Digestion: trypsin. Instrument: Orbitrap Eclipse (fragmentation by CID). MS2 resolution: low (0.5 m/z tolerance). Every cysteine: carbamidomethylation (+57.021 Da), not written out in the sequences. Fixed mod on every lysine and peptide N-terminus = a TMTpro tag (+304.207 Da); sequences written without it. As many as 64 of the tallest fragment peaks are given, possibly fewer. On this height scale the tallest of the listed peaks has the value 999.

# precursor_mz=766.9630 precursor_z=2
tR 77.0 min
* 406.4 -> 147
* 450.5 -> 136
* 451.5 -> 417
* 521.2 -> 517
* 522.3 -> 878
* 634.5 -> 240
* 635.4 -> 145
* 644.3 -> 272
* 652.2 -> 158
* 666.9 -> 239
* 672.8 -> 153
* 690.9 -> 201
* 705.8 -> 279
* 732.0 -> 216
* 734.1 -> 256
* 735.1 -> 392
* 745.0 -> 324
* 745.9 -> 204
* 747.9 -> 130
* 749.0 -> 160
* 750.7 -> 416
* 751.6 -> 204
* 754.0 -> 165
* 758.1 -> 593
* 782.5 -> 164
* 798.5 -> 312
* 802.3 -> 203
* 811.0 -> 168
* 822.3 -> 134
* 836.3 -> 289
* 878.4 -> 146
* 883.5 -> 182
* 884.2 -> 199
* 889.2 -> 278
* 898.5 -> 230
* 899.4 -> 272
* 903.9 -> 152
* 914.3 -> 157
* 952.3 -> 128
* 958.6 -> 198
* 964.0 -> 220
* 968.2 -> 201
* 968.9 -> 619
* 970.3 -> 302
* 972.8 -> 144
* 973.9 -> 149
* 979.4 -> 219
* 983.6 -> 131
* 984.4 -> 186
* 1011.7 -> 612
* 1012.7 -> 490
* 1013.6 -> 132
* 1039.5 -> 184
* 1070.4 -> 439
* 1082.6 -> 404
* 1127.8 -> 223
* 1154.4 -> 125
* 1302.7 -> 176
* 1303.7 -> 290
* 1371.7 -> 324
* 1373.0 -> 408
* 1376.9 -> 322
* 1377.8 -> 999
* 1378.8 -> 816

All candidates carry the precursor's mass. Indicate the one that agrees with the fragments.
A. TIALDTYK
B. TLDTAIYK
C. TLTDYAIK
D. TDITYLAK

Option D.

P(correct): 99%
Matched peaks: 522.3 -> y2, 1011.7 -> b6, 758.1 -> prec-H2O^2, 521.2 -> b2, 451.5 -> y1, 1082.6 -> b7, 798.5 -> y4, 899.4 -> y5, 634.5 -> b3, 898.5 -> b5, 1127.8 -> y7, 406.4 -> b1, 450.5 -> y5^2